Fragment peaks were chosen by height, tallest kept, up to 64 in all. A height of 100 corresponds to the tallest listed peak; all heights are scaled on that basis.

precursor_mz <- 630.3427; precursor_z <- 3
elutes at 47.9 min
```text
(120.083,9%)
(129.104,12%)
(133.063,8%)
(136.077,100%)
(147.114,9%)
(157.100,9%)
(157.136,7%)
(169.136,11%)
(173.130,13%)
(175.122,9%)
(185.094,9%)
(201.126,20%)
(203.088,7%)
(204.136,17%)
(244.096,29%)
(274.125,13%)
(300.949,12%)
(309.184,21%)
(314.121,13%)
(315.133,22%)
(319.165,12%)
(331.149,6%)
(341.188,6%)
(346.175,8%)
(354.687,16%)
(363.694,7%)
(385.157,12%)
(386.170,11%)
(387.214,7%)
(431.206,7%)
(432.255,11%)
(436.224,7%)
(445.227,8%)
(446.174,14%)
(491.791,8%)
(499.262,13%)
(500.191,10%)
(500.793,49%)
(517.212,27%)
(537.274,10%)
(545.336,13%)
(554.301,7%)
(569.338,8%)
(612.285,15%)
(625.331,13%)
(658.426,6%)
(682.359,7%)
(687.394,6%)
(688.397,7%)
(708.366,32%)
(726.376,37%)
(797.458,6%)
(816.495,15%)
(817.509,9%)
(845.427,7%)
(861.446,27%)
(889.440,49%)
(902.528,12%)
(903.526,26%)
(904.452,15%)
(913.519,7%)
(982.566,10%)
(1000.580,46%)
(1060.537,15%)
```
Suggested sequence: WRPNATYPSGTLLIDGK
Probability: 0.99
Modified residues: none
Chemical formula: C86H133N23O25
Monoisotopic mass: 1887.9843 Da
Explained intensity: 57%
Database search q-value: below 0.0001
Precursor neutral mass: 1888.006 Da
Order not shown by the fragments: W1-A5, G10-T11
Fragment assignments:
ion	m/z
y1-H2O+	129.10
imm. Y	136.08
y1+	147.11
int. PS-CO	157.10
int. PS	185.09
y2+	204.14
y3+	319.17
b6-H2O++	354.69
b6++	363.69
y4+	432.26
b7-H2O++	436.22
b7++	445.23
y10-H2O++	491.79
y10++	500.79
b9++	537.27
y5+	545.34
int. PSGTLL	569.34
b5+	625.33
y6+	658.43
b6-H2O+	708.37
b6+	726.38
y8+	816.50
a7+	861.45
b7+	889.44
y9+	903.53
y10-H2O+	982.57
y10+	1000.58

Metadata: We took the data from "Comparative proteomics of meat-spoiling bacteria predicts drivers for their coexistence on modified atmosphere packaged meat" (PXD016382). The sample: material: bacterial cells; medium: meat simulation medium; time: exponential growth phase. The peptides result from digestion with trypsin. Instrument = Q Exactive HF-X; fragmentation = HCD.